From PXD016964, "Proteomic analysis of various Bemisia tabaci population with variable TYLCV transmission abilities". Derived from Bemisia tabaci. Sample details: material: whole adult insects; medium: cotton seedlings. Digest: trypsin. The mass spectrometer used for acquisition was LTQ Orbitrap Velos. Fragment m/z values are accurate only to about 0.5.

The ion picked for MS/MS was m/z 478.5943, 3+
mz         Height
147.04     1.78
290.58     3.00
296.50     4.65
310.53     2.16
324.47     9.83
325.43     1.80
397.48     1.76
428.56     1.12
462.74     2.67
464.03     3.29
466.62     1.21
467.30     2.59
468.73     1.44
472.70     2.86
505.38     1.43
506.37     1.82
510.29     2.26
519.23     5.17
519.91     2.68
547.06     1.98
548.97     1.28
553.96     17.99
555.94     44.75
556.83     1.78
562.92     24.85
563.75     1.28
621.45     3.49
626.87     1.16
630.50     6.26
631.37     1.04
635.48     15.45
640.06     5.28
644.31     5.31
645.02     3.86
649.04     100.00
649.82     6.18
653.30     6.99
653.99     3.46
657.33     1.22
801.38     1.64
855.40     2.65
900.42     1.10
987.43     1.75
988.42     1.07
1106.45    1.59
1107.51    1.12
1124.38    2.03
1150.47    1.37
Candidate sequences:
* HWVRPTFLSYK, probability 0.99
Mods: none
Monoisotopic mass: 1432.7616 Da
Precursor mass error: -0.3 ppm
Matched intensity: 71%
Bonds covered: 5 of 10
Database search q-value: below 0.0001
Taxon: Bemisia tabaci
Fragment annotation: b4(2+) = 290.58, y2 = 310.53, b2 = 324.47, b7(2+) = 462.74, b9-18(2+) = 553.96, y9(2+) = 555.94, b9(2+) = 562.92, b10-18(2+) = 635.48, y10-18(2+) = 640.06, y10(2+) = 649.04, y7 = 855.40